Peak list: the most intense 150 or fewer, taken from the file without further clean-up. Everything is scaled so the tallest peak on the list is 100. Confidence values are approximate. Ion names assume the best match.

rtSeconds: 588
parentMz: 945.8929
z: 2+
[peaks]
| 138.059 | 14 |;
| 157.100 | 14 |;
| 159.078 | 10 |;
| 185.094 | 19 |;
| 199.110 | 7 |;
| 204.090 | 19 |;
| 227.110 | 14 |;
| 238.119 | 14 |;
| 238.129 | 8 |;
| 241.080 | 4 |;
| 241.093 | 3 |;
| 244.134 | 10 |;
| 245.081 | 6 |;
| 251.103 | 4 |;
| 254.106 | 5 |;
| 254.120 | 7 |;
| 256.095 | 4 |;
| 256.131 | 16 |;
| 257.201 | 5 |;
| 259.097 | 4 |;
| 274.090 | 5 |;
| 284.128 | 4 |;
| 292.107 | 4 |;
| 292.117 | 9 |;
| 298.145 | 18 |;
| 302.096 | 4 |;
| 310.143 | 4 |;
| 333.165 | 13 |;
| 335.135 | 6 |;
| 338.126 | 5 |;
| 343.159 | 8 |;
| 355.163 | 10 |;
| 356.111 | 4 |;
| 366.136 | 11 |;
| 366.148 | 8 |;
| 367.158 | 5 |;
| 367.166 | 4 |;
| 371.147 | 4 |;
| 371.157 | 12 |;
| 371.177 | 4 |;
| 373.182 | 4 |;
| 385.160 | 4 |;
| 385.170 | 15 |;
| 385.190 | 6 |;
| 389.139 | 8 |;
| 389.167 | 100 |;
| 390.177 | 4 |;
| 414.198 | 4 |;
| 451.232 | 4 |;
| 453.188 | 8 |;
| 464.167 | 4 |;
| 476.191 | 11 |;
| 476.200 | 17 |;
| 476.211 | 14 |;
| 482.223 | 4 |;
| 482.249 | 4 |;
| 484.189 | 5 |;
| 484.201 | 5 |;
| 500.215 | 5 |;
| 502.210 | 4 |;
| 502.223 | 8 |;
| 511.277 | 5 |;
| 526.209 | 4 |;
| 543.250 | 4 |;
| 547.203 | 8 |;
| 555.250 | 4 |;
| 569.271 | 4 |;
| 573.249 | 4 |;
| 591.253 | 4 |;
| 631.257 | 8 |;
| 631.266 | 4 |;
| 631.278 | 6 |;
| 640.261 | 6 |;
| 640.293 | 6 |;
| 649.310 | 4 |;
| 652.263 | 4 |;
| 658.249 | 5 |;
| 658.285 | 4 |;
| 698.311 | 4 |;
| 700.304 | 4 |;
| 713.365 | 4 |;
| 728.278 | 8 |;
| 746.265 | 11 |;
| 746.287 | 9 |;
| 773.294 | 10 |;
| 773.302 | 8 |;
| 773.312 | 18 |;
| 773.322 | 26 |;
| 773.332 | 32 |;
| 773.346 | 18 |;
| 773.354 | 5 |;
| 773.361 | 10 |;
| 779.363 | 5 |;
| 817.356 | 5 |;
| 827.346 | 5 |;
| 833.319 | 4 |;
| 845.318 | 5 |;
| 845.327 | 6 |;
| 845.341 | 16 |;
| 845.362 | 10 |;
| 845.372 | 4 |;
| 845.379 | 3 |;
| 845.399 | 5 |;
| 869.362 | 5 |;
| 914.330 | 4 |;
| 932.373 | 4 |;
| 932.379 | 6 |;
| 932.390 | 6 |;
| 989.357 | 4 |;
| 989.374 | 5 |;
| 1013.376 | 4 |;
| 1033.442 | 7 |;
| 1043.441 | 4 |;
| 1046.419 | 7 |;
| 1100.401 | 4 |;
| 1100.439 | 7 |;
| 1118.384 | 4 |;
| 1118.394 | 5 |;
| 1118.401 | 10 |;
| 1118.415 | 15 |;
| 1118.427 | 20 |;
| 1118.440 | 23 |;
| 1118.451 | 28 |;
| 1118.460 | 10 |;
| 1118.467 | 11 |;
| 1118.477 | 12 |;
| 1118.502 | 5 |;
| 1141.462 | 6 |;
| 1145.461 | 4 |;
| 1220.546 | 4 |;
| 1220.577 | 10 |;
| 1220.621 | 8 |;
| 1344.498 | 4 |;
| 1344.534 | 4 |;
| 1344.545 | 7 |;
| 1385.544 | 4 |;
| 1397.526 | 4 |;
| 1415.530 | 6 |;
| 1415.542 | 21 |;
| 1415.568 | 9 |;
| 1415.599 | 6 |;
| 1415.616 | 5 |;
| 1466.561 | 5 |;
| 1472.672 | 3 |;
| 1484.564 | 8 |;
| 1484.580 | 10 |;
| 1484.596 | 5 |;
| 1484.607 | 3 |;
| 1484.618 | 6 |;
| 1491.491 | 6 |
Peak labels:
389.167,y4
773.332,y8
1118.451,b10
298.145,internal PEA
476.200,y5
256.131,internal ASP
385.170,internal PEAS
227.110,b2-NH3
238.119,internal ASP-H2O
371.157,y4-H2O
244.134,b2
845.362,b7
355.163,b3-H2O
746.287,b6
1415.568,b13
292.117,y3
728.278,b6-H2O
343.159,internal ASPS
502.223,b4
631.257,b5
1046.419,y11
1344.545,b12
1100.439,b10-H2O
932.379,b8
989.374,b9
1484.596,b14-H2O
827.346,b7-H2O
817.356,a7
484.201,b4-H2O
658.249,y7-H2O
284.128,internal GEP
390.177,y4 iso1
1397.526,b13-H2O
482.223,internal PEASP
1145.461,y12
373.182,b3
Ranked matches:
1) DKEEEDVSGEPEASPSAD, 90%
PTMs: none; Chemical formula: C75H115N19O38; Precursor error: +3.3 ppm; Share of listed intensity explained: 35%; Bonds covered: 13 of 17; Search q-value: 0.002; Protein's organism: Homo sapiens; Precursor neutral mass: 1889.771 Da; Stretches of unproven order: D1-K2, P11-E12, S16-D18

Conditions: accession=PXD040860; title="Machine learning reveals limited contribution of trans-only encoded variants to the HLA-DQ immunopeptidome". Organism of origin: Homo sapiens. The sample: run type: fraction series; strain: IHW09090; material: HLA-homozygous B lymphoblastoid cells; medium: RPMI with 15% fetal bovine serum and sodium pyruvate; extract: HLA-DQ-bound peptides (SPVL3 antibody affinity eluate); fraction: RP-HPLC fraction 15. The spectra come from peptides that were not subjected to protease digestion. What were the spectra measured on? TripleTOF 5600.